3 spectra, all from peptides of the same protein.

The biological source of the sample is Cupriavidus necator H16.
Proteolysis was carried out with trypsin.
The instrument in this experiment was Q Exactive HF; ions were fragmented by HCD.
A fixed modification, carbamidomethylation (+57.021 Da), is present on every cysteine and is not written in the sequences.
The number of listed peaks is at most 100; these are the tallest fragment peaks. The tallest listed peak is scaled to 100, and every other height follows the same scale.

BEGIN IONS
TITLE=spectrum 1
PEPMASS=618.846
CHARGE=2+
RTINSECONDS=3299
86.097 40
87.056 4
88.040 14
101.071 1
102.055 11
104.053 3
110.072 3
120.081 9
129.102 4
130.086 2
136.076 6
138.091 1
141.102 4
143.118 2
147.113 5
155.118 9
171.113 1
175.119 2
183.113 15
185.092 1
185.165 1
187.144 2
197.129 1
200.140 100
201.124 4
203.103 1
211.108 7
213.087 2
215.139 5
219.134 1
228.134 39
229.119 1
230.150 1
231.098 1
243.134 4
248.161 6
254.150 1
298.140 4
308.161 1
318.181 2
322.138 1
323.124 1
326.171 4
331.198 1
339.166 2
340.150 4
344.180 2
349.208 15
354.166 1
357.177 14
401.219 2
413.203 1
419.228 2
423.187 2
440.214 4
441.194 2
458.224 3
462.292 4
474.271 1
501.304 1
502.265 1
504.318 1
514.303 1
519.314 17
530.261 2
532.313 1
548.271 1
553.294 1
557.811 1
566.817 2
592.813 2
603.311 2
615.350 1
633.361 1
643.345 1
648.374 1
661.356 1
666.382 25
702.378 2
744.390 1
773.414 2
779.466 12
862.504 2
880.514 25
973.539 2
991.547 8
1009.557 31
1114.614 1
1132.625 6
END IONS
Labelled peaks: 147.113: y1 +K; 248.161: y2 +T; 349.208: y3 +T; 462.292: y4 +L; 519.314: y5 +G; 666.382: y6 +F; 779.466: y7 +L; 880.514: y8 +T; 1009.557: y9 +E; 228.134: b2 +NL; 357.177: b3 +E; 458.224: b4 +T; 129.102: y1-H2O; 130.086: y1-NH3; 230.150: y2-H2O; 331.198: y3-H2O; 501.304: y5-H2O; 648.374: y6-H2O; 862.504: y8-H2O; 991.547: y9-H2O; 211.108: b2-NH3; 339.166: b3-H2O; 340.150: b3-NH3; 440.214: b4-H2O; 441.194: b4-NH3; 553.294: b5-H2O; 87.056: a1; 200.140: a2; 143.118: GL-CO internal; 171.113: GL internal; 185.092: TT-H2O internal; 187.144: TL-CO internal; 197.129: TL-H2O internal; 203.103: TT internal; 213.087: ET-H2O internal; 215.139: TL internal; 231.098: ET internal; 243.134: LE internal; 318.181: LFG internal; 326.171: LET-H2O internal; 344.180: LET internal; 419.228: TLFG internal; 86.097: imm L/I; 102.055: imm E; 120.081: imm F
Top candidate: NLETLFGLTTK [99%]

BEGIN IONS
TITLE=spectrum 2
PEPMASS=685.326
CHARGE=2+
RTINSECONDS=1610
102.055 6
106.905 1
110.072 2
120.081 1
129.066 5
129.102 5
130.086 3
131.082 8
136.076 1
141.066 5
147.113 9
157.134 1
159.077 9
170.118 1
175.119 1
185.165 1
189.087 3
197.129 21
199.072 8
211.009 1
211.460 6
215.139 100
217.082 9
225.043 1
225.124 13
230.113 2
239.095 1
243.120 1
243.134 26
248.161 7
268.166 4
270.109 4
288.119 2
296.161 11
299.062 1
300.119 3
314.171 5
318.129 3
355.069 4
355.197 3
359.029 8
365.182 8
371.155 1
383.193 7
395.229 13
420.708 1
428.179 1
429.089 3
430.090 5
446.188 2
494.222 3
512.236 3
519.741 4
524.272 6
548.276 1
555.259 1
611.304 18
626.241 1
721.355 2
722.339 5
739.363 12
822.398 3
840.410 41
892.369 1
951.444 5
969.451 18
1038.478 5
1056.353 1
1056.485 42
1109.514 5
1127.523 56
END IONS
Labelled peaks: 147.113: y1 +K; 248.161: y2 +T; 395.229: y3 +F; 524.272: y4 +E; 611.304: y5 +S; 739.363: y6 +Q; 840.410: y7 +T; 420.708: y7++; 969.451: y8 +E; 1056.485: y9 +S; 1127.523: y10 +A; 243.134: b2 +EI; 314.171: b3 +A; 129.102: y1-H2O; 130.086: y1-NH3; 721.355: y6-H2O; 722.339: y6-NH3; 822.398: y7-H2O; 951.444: y8-H2O; 1038.478: y9-H2O; 519.741: y9-H2O++; 1109.514: y10-H2O; 555.259: y10-H2O++; 225.124: b2-H2O; 296.161: b3-H2O; 383.193: b4-H2O; 512.236: b5-H2O; 102.055: a1; 215.139: a2; 131.082: AS-CO internal; 141.066: AS-H2O internal; 159.077: AS internal; 189.087: SE-CO internal; 199.072: SE-H2O internal; 217.082: SE internal; 230.113: TQ internal; 270.109: ASE-H2O internal; 288.119: ASE internal; 300.119: SET-H2O internal; 318.129: SET internal; 446.188: SETQ internal; 120.081: imm F
Top candidate: EIASETQSEFTK [99%]

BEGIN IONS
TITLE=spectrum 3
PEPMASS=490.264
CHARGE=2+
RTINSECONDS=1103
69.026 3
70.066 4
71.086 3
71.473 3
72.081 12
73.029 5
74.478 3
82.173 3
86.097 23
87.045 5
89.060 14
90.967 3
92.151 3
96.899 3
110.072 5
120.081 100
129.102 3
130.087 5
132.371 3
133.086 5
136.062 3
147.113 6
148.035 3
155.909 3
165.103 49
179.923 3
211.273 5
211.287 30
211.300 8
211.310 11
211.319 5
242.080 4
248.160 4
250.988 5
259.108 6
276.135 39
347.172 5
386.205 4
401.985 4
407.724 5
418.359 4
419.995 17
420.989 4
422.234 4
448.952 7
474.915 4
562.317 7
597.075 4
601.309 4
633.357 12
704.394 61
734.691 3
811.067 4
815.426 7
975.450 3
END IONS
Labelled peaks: 147.113: y1 +K; 248.160: y2 +T; 562.317: y6; 633.357: y7 +A; 704.394: y8 +A; 276.135: b2 +FQ; 347.172: b3 +A; 129.102: y1-H2O; 130.087: y1-NH3; 815.426: y9-NH3; 407.724: y9-H2O++; 259.108: b2-NH3; 120.081: imm F
Top candidate: FQAAATAATK [99%]

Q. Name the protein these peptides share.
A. Phasin (phaP1, Q0KBV4).

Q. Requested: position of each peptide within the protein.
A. NLETLFGLTTK (15-25), EIASETQSEFTK (88-99), FQAAATAATK (163-172).

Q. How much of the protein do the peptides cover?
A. Sequence coverage is 17% (33 of 192 residues).